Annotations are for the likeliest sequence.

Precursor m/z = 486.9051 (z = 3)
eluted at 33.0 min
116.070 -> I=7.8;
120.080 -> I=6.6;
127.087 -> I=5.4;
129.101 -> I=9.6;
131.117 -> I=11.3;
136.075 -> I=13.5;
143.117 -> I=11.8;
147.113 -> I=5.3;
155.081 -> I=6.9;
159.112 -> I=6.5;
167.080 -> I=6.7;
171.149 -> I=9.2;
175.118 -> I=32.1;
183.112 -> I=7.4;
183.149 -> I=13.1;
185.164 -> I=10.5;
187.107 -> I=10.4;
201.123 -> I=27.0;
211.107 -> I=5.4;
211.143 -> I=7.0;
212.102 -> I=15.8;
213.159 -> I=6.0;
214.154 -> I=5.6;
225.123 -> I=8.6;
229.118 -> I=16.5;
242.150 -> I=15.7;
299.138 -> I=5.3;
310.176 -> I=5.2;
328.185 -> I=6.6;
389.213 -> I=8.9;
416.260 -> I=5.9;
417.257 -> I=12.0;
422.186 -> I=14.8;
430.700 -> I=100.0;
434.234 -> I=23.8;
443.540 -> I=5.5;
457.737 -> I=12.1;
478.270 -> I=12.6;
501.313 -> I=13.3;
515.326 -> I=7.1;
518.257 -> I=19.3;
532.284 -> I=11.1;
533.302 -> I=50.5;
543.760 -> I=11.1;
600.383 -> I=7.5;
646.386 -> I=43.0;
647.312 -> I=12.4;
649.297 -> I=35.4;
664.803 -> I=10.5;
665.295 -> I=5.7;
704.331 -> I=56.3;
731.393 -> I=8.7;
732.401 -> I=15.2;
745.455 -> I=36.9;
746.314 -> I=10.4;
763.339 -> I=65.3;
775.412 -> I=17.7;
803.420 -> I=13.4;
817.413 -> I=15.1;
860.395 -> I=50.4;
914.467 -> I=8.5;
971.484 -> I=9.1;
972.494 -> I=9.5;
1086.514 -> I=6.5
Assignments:
- y1, 175.118
- a2, 214.154
- b2-NH3, 225.123
- b2, 242.150
- y3, 417.257
- y8²⁺, 457.737
- y4, 532.284
- y10²⁺, 543.760
- y5, 647.312
- y12-NH3²⁺, 664.803
- y6, 704.331
- y7, 817.413
- y8, 914.467
- y9, 971.484
- y9 13C, 972.494
- y10, 1086.514
Peptide candidates:
- IQMDGPLGDDNKR (confidence 99%)
Modifications: none | Mass error: +0.1 ppm | Bonds covered: 10 of 12 | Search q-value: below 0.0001 | From protein: H(+)-exporting diphosphatase (TGME49_248670, A0A125YR49) | Species: Toxoplasma gondii
Another precursor seems to contribute: IPNMEVDR, charge 2, m/z 487.24; its peaks: b2 211.143, y3 389.213, y4 518.257, y5 649.297, y6 763.339, y7 860.395

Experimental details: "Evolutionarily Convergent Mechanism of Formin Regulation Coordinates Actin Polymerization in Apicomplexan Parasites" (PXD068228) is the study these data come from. The biological material was derived from Toxoplasma gondii ME49. Sample conditions: strain: ME49; extract: in-gel tryptic digest. The sample was digested using trypsin. Acquisition instrument: Orbitrap Eclipse.